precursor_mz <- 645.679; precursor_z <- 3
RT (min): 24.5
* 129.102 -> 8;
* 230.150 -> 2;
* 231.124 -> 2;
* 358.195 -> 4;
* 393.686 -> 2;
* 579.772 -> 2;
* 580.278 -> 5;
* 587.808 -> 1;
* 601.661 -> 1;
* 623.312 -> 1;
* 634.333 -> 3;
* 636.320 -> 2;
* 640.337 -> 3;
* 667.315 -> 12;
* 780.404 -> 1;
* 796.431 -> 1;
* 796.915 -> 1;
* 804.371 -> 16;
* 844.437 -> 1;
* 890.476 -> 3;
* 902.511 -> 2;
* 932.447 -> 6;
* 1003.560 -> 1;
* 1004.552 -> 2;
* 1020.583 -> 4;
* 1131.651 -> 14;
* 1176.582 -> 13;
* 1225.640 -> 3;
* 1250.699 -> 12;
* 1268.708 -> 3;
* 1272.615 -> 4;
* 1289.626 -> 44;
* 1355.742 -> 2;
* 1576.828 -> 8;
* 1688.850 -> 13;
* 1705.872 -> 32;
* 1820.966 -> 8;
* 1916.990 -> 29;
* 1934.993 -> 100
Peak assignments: 580.28 (y5), 667.32 (y6 +S), 804.37 (y7 +H), 1576.83 (y13), 1705.87 (y14 +E), 230.15 (b2 +TK), 890.48 (b7), 1003.56 (b8 +I), 1131.65 (b9 +K), 1268.71 (b10 +H), 1355.74 (b11 +S), 393.69 (y7-H2O 2+), 780.40 (y13-NH3 2+), 1688.85 (y14-NH3), 844.44 (y14-H2O 2+), 1250.70 (b10-H2O)
Match: TKEFVREIKHSSFGRN (99%)
PTMs: none; Formula: C85H135N27O25; Intensity explained: 34%; Bond coverage: 7 of 15; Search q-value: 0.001; Protein: Peptidyl-glycine alpha-amidating monooxygenase (PAM, P19021); Position in protein: 715-730; Neutral mass: 1934.015 Da; Order not shown by the fragments: T1-K2, F4-E7, S12-N16

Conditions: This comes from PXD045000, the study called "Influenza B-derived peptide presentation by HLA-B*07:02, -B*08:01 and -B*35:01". The sample originates from Homo sapiens. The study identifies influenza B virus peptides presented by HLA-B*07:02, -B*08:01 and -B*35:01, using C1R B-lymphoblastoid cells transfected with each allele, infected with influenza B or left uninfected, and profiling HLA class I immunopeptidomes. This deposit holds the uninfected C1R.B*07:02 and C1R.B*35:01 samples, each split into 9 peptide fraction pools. The sample: strain: C1R.B*07:02; material: B-lymphoblastoid cells; genotype: transfected with HLA-B*07:02; treatment: uninfected; extract: HLA class I peptides immunopurified with W6/32 antibody; fraction: pool 3. Protease treatment was omitted before the peptides were measured. Acquired on Q Exactive.